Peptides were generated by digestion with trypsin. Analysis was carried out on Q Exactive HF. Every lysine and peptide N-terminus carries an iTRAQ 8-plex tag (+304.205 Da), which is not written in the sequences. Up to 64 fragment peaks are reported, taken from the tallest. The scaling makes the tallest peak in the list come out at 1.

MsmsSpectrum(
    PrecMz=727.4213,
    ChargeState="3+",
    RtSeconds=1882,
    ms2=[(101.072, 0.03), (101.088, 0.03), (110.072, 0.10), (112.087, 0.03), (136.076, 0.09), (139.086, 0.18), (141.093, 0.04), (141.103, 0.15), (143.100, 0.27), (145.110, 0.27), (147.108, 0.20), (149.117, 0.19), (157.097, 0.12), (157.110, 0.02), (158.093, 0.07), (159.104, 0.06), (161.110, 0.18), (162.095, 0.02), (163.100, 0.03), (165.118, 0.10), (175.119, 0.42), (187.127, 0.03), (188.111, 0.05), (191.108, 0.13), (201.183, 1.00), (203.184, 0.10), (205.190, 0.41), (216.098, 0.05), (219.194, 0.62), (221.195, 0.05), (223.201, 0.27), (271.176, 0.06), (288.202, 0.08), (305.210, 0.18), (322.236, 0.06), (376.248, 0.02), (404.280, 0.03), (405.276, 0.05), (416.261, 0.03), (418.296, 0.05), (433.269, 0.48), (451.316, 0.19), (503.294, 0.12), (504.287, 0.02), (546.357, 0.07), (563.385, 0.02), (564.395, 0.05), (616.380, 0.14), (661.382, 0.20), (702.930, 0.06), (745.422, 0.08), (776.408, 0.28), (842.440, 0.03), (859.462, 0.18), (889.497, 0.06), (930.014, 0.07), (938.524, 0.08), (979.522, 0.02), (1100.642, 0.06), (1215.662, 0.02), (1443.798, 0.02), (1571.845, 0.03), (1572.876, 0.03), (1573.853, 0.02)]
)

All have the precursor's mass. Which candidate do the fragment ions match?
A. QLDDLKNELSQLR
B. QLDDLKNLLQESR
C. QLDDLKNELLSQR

A, peptide QLDDLKNELSQLR.

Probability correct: 99%
Ion assignments: 433.269 (b1+), 175.119 (y1+), 776.408 (b4+), 661.382 (b3+), 859.462 (y7+), 616.380 (y5+), 503.294 (y4+), 938.524 (b11-NH3++), 288.202 (y2+), 745.422 (y6+), 546.357 (b2+), 158.093 (y1-NH3+), 889.497 (b5+), 702.930 (y9++), 271.176 (y2-NH3+), 405.276 (a1+), 416.261 (y3+), 842.440 (y7-NH3+), 101.072 (Q immonium), 112.087 (R-NH3 immonium), 157.110 (y1-H2O+)